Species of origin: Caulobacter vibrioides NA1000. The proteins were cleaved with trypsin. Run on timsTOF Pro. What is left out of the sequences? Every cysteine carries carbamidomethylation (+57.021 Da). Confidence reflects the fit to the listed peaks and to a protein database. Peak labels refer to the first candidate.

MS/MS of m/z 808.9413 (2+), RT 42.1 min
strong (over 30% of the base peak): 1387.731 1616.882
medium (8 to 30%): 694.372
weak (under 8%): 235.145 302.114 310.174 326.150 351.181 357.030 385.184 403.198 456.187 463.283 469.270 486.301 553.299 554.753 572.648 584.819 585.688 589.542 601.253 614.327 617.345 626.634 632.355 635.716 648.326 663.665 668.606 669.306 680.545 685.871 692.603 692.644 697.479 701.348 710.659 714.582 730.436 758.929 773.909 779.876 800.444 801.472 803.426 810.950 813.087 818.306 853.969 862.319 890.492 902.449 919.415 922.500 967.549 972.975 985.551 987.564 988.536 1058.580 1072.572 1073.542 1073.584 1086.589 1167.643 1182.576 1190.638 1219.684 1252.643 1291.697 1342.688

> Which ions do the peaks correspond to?
486.301 is y4, 617.345 is y5, 730.436 is y6, 801.472 is y7, 985.551 is y9, 1072.572 is y10, 1387.731 is y13, 694.372 is y13++, 469.270 is y4-NH3, 967.549 is y9-H2O, 685.871 is y13-NH3++, 310.174 is b3-NH3, 614.327 is b6-H2O, 800.444 is parent-NH3++, 1616.882 is parent, 403.198 is internal-PAFS

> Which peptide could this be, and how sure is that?
TKPAFSPSALMPLTR (prob. 0.99)

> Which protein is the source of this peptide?
Phenylalanine--tRNA ligase beta subunit (pheT, Q9A9E5), residues 699 to 713.

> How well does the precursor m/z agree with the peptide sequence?
m/z calculated: 808.9451. Resulting error: -4.7 ppm.